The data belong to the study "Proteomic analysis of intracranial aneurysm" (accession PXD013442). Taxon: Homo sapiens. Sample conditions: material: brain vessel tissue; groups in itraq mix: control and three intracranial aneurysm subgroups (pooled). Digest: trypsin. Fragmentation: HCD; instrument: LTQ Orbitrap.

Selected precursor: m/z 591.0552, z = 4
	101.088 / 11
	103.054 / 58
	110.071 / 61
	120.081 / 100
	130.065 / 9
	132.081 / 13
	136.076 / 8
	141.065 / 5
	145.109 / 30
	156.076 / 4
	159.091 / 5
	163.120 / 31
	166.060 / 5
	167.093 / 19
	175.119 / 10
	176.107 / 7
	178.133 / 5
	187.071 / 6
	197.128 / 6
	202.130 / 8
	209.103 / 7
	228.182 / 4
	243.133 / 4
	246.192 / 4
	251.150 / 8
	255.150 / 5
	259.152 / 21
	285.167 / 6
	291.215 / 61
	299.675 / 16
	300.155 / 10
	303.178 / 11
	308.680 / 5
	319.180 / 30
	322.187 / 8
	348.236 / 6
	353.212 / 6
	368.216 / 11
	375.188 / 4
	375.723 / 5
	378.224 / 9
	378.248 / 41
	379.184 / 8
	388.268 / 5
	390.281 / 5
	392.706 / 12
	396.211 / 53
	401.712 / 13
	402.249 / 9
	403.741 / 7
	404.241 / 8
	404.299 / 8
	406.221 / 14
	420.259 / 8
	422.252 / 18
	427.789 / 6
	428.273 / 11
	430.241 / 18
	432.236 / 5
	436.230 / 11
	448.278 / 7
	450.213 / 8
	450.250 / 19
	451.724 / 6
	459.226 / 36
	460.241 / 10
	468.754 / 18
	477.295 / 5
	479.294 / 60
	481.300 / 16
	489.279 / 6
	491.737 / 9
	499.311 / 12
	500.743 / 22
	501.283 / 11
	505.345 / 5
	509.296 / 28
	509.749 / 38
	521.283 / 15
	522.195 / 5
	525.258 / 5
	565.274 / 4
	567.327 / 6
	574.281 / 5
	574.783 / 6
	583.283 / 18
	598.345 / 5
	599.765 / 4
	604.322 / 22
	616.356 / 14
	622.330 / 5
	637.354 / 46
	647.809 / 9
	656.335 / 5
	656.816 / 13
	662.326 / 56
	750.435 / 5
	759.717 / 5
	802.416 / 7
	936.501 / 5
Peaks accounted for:
- 110.071: immonium H
- 120.081: immonium F
- 145.109: tag ion
- 187.071: EG internal
- 243.133: LE internal
- 251.150: HL internal
- 255.150: b3^2+
- 259.152: b1
- 291.215: y1
- 299.675: y4-H2O^2+
- 300.155: LEG internal
- 308.680: y4^2+
- 319.180: b4^2+
- 368.216: a2
- 375.723: b5^2+
- 378.248: y2
- 379.184: b2-NH3
- 392.706: y6-H2O^2+
- 396.211: b2
- 401.712: y6^2+
- 459.226: y7^2+
- 460.241: b7-NH3^2+
- 468.754: b7^2+
- 479.294: y3
- 481.300: a3
- 500.743: y8-H2O^2+
- 509.296: b3
- 509.749: y8^2+
- 574.281: y9-H2O^2+
- 574.783: y9-H2O^2+ M+1
- 583.283: y9^2+
- 598.345: y4-H2O
- 616.356: y4
- 637.354: b4
- 647.809: y10-H2O^2+
- 656.816: y10^2+
- 750.435: b5
- 802.416: y6
- 936.501: b7
Possible identities:
1. [iTRAQ4plex]-NHLQLEGLFFTN[Deamidated]GEHTSK[iTRAQ4plex] - 98%
Modifications: an iTRAQ 4-plex tag on the N-terminus, deamidation on N12 and an iTRAQ 4-plex tag on K18; Precursor error: -3.7 ppm; Explained intensity: 58%; Bond coverage: 15 of 17; Protein match: Apolipoprotein B-100 (APOB, P04114); Species: Homo sapiens; Order not shown by the fragments: E6-G7, G13-E14